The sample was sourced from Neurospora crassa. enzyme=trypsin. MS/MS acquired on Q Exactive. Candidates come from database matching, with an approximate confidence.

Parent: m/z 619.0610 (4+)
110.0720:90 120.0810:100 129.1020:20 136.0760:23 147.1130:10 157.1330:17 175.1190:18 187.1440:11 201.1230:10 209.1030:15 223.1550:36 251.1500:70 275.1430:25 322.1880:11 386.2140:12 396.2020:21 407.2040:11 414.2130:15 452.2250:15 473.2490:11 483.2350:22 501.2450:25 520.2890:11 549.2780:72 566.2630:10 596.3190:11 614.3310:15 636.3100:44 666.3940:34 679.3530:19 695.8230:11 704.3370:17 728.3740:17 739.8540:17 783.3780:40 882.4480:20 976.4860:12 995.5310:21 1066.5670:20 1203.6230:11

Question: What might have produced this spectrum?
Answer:
  HLYSLNANDEIHALVFSPNRY, confident

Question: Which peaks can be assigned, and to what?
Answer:
- 110.07: immonium H
- 120.08: immonium F
- 136.08: immonium Y
- 201.12: int(SL)
- 209.10: int(HA)
- 223.16: a2+
- 251.15: b2+
- 275.14: y4++
- 322.19: int(IHA)
- 396.20: b3-H2O+
- 414.21: b3+
- 452.23: y3+
- 473.25: a4+
- 483.24: b4-H2O+
- 501.25: b4+
- 549.28: y4+
- 596.32: b5-H2O+
- 614.33: b5+
- 636.31: y5+
- 695.82: b12-NH3++
- 704.34: b12++
- 728.37: b6+
- 739.85: b13++
- 783.38: y6+
- 882.45: y7+
- 995.53: y8+
- 1066.57: y9+
- 1203.62: y10+

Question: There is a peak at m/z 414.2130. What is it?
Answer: The ion b3+ accounts for m/z 414.2130: the first 3 residues (HLY), charge 1+.